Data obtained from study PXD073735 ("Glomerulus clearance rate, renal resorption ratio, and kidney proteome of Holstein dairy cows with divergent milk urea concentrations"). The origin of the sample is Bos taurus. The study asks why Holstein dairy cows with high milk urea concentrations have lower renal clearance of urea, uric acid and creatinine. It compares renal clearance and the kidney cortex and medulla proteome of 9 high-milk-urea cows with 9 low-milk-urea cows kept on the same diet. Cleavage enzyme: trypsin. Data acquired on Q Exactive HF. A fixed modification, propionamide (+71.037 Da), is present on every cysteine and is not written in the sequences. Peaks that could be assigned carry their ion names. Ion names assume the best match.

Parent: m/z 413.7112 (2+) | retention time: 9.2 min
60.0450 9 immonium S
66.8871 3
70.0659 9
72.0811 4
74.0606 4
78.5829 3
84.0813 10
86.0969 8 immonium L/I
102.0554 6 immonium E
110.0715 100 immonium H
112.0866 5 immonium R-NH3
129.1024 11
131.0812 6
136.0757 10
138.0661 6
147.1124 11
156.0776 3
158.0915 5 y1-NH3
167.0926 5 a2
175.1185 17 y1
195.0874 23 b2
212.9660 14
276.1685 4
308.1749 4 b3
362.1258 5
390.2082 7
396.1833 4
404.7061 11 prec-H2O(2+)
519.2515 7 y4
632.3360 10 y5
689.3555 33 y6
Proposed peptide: HGLSQER [very high, 98%]
Mods: none; Calculated mass: 825.4093 Da; Matched intensity: 68%; Observed mass: 825.408 Da; Residues whose order the peaks leave open: S4-E6